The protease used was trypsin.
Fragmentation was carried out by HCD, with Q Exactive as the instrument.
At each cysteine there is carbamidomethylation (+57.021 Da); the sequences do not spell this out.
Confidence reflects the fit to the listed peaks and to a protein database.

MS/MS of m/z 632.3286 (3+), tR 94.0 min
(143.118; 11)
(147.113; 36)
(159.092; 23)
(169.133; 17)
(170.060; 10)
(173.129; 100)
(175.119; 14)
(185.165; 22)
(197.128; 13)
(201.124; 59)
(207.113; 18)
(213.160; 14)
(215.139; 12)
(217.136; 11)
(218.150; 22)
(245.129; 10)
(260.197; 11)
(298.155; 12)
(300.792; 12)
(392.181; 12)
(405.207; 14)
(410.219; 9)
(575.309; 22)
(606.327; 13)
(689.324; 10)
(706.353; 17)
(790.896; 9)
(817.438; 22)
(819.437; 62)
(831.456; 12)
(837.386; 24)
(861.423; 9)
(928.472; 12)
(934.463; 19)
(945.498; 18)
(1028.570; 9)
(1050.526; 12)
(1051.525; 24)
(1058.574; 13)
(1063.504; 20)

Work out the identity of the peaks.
{"y1": 147.113, "imm W": 159.092, "y2-NH3": 201.124, "y2": 218.150, "b2-NH3": 298.155, "internal YDL": 392.181, "y5": 575.309, "b5-NH3": 689.324, "b5": 706.353, "y13++": 790.896, "y7": 817.438, "b6": 837.386, "y8-NH3": 928.472, "y8": 945.498, "y9": 1058.574}

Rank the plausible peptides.
KWYDLMIQNKDELAK - firm, 98%

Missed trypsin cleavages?
2 altogether: after K1 and K10.

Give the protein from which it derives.
Succinate-semialdehyde dehydrogenase, mitochondrial (Aldh5a1, P51650), residues 114 to 128.